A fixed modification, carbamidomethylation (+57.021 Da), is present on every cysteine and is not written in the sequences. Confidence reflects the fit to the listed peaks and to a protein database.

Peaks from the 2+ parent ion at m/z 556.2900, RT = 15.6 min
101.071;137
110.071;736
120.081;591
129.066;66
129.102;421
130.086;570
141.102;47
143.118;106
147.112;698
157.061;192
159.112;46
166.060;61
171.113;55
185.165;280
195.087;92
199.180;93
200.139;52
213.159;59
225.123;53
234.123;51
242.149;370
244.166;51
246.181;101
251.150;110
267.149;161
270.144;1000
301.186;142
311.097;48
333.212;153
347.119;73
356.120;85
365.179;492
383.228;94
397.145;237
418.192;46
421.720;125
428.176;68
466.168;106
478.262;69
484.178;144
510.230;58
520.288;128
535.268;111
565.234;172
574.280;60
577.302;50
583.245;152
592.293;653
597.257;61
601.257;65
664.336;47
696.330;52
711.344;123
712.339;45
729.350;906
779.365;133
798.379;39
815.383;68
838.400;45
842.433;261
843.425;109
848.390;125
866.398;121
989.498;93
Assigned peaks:
147.112,y1
246.181,y2
333.212,y3
535.268,y5
592.293,y6
729.350,y7
365.179,y7++
842.433,y8
421.720,y8++
478.262,y9++
157.061,b1
270.144,b2
383.228,b3
520.288,b4
577.302,b5
664.336,b6
779.365,b7
866.398,b8
129.102,y1-H2O
130.086,y1-NH3
574.280,y6-H2O
711.344,y7-H2O
848.390,b8-H2O
129.066,a1
242.149,a2
838.400,a8
195.087,HG internal
251.150,IH internal
347.119,GSDS internal
397.145,HGSD internal
110.071,imm(H)
Best match: (ac)-NIIHGSDSVK (confidence 0.99)
Modified residues: acetylation on the N-terminus
Chemical formula: C47H78N14O17
Calculated monoisotopic mass: 1110.5669 Da
Precursor mass error: -1.3 ppm
Share of listed intensity explained: 71%
Cleavages seen: 9 of 9
Residues whose order the peaks leave open: none

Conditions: The biological material was derived from Homo sapiens. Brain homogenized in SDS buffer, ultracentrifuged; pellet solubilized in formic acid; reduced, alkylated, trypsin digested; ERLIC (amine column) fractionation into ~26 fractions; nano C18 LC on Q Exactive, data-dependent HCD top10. Recorded for this sample: run type: fraction series; material: post-mortem brain tissue; clinical group: dementia; fraction: ERLIC fraction 05. Proteins were proteolysed with trypsin. Note that fragmentation was by HCD.